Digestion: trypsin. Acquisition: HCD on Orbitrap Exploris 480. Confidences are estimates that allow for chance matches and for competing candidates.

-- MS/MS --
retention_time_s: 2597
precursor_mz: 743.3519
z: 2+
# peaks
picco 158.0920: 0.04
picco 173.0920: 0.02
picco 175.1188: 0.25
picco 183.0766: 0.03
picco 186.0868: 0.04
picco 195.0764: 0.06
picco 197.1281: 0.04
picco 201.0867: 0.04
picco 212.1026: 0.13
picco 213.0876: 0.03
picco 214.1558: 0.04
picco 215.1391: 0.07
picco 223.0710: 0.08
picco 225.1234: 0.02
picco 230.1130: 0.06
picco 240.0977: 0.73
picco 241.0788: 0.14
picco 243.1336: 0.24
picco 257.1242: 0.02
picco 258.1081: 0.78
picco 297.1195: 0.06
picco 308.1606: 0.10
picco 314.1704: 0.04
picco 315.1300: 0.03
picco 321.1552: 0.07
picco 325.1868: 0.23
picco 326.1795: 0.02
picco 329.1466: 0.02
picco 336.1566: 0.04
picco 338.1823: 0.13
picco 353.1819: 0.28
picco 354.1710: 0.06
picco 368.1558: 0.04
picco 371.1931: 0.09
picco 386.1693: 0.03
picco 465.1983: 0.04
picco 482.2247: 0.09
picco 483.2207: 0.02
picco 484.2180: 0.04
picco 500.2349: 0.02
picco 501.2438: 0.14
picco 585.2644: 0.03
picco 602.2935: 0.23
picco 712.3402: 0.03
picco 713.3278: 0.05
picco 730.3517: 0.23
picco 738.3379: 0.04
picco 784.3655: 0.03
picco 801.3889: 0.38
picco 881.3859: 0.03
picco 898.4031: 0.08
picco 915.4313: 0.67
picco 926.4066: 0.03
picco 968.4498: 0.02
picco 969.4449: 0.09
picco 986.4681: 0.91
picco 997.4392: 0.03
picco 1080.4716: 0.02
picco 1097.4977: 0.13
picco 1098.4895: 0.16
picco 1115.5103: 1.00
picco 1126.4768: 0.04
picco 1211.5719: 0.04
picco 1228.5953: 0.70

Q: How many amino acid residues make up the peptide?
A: 12 residues in total.

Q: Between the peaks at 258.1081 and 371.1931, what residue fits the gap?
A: With a residue mass of 113.0841, leucine or isoleucine (L/I) matches the gap of 113.0850.

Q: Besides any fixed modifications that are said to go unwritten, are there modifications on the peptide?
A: No, there is none to report.

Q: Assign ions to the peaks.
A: 175.12 y(1) +R; 338.18 y(2) +Y; 501.24 y(3) +Y; 602.29 y(4) +T; 730.35 y(5) +Q; 801.39 y(6) +A; 915.43 y(7) +N; 986.47 y(8) +A; 1115.51 y(9) +E; 1228.60 y(10) +I; 258.11 b(2) +EQ; 371.19 b(3) +I; 500.23 b(4) +E; 158.09 y(1)-NH3; 321.16 y(2)-NH3; 484.22 y(3)-NH3; 585.26 y(4)-NH3; 712.34 y(5)-H2O; 713.33 y(5)-NH3; 784.37 y(6)-NH3; 898.40 y(7)-NH3; 969.44 y(8)-NH3; 1097.50 y(9)-H2O; 1098.49 y(9)-NH3; 1211.57 y(10)-NH3; 240.10 b(2)-H2O; 241.08 b(2)-NH3; 353.18 b(3)-H2O; 482.22 b(4)-H2O; 738.34 b(7)-H2O; 230.11 a(2); 173.09 EA-CO internal; 183.08 EA-H2O internal; 186.09 AN internal; 201.09 EA internal; 215.14 IE-CO internal; 225.12 IE-H2O internal; 243.13 IE internal; 257.12 ANA internal; 297.12 EAN-H2O internal; 314.17 IEA internal; 315.13 EAN internal; 386.17 EANA internal

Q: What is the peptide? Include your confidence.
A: EQIEANAQTYYR
ID confidence: 0.99